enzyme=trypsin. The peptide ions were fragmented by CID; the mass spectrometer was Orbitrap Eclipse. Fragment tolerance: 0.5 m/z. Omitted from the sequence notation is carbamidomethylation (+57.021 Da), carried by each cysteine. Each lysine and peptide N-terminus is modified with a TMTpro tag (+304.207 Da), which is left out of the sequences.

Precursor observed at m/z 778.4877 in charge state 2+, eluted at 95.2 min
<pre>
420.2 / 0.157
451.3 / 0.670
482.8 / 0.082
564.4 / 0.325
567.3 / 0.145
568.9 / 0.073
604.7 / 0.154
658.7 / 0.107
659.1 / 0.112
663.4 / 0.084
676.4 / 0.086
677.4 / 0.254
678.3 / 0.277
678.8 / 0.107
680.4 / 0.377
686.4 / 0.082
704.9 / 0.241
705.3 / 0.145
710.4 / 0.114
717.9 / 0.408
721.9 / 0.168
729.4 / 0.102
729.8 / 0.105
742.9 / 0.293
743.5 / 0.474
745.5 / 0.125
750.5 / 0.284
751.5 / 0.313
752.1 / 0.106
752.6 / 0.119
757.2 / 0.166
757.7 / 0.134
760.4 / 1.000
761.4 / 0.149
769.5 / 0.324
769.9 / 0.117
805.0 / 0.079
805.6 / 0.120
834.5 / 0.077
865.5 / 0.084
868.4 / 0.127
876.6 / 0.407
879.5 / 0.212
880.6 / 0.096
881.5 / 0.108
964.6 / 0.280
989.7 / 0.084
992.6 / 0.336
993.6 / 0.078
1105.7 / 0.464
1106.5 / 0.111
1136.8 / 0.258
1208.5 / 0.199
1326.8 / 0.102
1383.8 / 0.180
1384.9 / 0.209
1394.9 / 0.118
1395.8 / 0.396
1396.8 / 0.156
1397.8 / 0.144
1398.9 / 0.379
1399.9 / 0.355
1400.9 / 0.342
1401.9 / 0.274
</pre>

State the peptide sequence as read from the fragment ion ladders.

In neutral form, the 2+ precursor at m/z 778.4877 has a mass of 1554.961 Da.

From the C-terminus, the y series, with water plus one proton (19.018) as its origin:
y1 451.3: +432.3 = K(+304.21)
y2 564.4: +113.1 = L/I
y3 677.4: +113.0 = L/I
y4 805.6: +128.2 = Q
y5 876.6: +71.0 = A
y6 989.7: +113.1 = L/I
y7 1136.8: +147.1 = F
The gap from the last y ion to the whole peptide (MH+) is 419.2, which corresponds to D with the terminal +304.21

b series | from N-terminus | start H+ (1.007):
b1 420.2: +419.2 = D with the terminal +304.21
b2 567.3: +147.1 = F
b3 680.4: +113.1 = L/I
b4 751.5: +71.1 = A
b5 879.5: +128.0 = Q
b6 992.6: +113.1 = L/I
b7 1105.7: +113.1 = L/I
Mass difference, last b ion to MH+ minus H2O: 432.3 = K(+304.21)

DFIAQLIK is the matched peptide, and its calculated mass is 1554.963 Da. Telling L from I takes more than these masses.

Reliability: 99%
Assignments: {"451.3": "y1", "564.4": "y2", "677.4": "y3", "805.6": "y4", "876.6": "y5", "989.7": "y6", "1136.8": "y7", "568.9": "y7++", "420.2": "b1", "567.3": "b2", "680.4": "b3", "751.5": "b4", "879.5": "b5", "992.6": "b6", "1105.7": "b7", "964.6": "a6", "769.5": "precursor-H2O++", "880.6": "b5 isotope", "993.6": "b6 isotope", "1106.5": "b7 isotope"}